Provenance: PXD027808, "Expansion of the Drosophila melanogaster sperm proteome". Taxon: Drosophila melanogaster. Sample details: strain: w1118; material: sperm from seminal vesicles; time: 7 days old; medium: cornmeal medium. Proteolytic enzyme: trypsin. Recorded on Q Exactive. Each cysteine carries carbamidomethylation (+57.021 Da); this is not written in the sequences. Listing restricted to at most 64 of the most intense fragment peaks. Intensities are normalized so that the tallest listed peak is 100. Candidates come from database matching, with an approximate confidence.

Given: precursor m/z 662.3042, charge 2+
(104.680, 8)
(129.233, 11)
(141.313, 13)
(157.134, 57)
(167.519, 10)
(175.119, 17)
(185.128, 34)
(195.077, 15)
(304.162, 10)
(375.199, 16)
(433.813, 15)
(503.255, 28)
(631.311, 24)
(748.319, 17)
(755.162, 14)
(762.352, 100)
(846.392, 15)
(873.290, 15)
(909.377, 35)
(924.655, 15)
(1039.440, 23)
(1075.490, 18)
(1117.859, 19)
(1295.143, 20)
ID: ALTEM[Oxidation]MQQAER, probability 0.98
PTMs: oxidation on M5
Formula: C52H90N16O20S2
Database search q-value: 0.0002
Precursor neutral mass: 1322.594 Da
Peak assignments: a2 at 157.134, y1 at 175.119, b2 at 185.128, y2 at 304.162, y3 at 375.199, y4 at 503.255, y5 at 631.311, y6 at 762.352, y7 at 909.377